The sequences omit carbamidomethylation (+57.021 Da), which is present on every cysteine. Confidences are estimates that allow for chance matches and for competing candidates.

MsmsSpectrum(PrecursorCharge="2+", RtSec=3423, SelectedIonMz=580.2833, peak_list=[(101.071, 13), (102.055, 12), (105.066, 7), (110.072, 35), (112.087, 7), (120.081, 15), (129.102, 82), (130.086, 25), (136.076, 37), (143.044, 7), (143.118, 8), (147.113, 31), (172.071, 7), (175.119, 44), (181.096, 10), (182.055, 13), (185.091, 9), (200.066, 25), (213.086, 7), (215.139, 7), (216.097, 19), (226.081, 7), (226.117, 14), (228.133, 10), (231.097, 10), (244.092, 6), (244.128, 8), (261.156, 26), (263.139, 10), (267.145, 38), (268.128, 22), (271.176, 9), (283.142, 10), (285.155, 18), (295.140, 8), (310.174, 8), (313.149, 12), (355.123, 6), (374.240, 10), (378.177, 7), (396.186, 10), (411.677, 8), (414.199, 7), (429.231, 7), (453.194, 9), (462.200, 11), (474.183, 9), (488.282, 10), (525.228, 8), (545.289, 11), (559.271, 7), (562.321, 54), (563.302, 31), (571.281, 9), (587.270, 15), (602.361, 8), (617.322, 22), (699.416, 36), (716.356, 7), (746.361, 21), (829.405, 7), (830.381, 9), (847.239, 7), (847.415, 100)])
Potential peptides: {"(+27.99)-NGITEENLNK": 0.85, "something unlisted": 0.15}
Monoisotopic mass: 1158.5517 Da | Protein: Syntaxin-binding protein 1 (Stxbp1, O08599) | Taxon: Mus musculus | Residues the ladder does not order: none
Annotation:
mz,ion
147.113,y1+
261.156,y2+
374.240,y3+
488.282,y4+
617.322,y5+
746.361,y6+
847.415,y7+
143.044,b1+
200.066,b2+
313.149,b3+
414.199,b4+
129.102,y1-H2O+
130.086,y1-NH3+
244.128,y2-NH3+
829.405,y7-H2O+
830.381,y7-NH3+
182.055,b2-H2O+
295.140,b3-H2O+
396.186,b4-H2O+
525.228,b5-H2O+
172.071,a2+
285.155,a3+
571.281,precursor-H2O++
474.183,internal TEEN
102.055,immonium E

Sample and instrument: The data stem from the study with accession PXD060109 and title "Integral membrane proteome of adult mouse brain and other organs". Sample species: Mus musculus. Membrane preparations extracted with 100 mM Na2CO3 pH 11, pellets solubilized in ComplexioLyte91, short SDS-PAGE, in-gel tryptic digestion; nanoLC C18 reversed-phase, LTQ Orbitrap XL (also Q Exactive HF-X), label-free quantification. The sample: genotype: wild type; material: forebrain; extract: integral membrane fraction (carbonate-extracted); time: adult. Enzyme used for proteolysis: trypsin.